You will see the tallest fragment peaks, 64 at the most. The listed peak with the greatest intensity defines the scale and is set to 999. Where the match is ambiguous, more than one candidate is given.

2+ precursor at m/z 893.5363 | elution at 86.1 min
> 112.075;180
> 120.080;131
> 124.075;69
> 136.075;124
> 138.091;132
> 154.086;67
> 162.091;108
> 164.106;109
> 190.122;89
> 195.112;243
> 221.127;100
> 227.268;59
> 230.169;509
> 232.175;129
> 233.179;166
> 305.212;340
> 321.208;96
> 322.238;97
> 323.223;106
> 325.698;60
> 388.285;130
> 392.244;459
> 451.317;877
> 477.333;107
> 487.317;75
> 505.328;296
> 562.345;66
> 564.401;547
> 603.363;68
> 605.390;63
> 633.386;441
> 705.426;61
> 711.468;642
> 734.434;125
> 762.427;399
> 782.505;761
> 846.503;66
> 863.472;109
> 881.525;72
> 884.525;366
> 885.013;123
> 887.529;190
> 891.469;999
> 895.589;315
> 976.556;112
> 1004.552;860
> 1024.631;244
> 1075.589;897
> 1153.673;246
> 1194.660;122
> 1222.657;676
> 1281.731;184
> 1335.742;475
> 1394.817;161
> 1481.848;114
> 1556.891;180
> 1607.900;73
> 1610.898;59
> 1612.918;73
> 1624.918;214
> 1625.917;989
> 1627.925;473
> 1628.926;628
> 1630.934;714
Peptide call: (tmtpro)-SLQEEIAFLK(tmtpro)
ID confidence: almost certain, 99%
Chemical formula: C70[13C]14H138N14[15N]4O23
Precursor error: +2.6 ppm
Bond coverage: 9 of 9
Source protein: Vimentin (VIM, P08670)
Position in protein: 226-235
Organism: Homo sapiens
Cleavage: one end was not made by the enzyme
Identified fragments:
ion	m/z
Imm-F	120.080
whole tag	305.212
b1	392.244
y1	451.317
a2	477.333
b2-H2O	487.317
b2	505.328
y2	564.401
a3	605.390
b3	633.386
y3	711.468
a4	734.434
b4	762.427
y4	782.505
a5	863.472
parent-H2O 2+	884.525
parent-NH3 2+	885.013
b5	891.469
y5	895.589
a6	976.556
b6	1004.552
y6	1024.631
b7	1075.589
y7	1153.673
a8	1194.660
b8	1222.657
y8	1281.731
b9	1335.742
y9	1394.817

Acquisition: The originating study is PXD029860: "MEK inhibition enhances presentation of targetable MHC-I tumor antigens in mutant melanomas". Species: Homo sapiens. Experimental condition: strain: SK-MEL-28; material: melanoma cells. The protease used was trypsin. Which instrument and fragmentation? Orbitrap Exploris 480 and HCD.